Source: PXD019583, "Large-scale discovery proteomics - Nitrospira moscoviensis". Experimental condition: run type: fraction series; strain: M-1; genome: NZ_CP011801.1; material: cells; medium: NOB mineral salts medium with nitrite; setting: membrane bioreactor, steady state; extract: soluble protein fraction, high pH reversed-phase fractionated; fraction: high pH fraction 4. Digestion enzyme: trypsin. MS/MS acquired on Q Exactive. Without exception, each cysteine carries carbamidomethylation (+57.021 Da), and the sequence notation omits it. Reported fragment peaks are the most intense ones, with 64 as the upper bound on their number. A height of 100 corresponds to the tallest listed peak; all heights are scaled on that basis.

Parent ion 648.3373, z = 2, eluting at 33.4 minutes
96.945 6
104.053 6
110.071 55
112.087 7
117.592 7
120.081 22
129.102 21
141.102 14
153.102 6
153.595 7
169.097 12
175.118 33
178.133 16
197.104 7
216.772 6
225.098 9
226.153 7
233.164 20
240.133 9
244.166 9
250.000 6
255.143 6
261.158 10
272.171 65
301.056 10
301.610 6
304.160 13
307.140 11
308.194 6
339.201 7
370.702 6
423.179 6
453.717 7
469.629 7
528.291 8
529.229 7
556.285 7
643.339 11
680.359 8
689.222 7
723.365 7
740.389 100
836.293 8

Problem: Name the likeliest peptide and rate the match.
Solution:
1. LFASHPPIEER	99%

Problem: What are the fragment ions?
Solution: 110.071 is imm. H, 112.087 is imm. R-NH3, 120.081 is imm. F, 175.118 is y1, 197.104 is internal-SH-CO, 225.098 is internal-SH, 233.164 is a2, 261.158 is b2, 304.160 is y2, 308.194 is internal-PPI, 370.702 is y6(2+), 528.291 is a5, 556.285 is b5, 643.339 is y5, 723.365 is y6-NH3, 740.389 is y6

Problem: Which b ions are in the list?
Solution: b2 and b5.

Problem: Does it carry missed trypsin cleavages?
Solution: Zero missed sites.

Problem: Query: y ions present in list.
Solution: y1, y2, y5 and y6.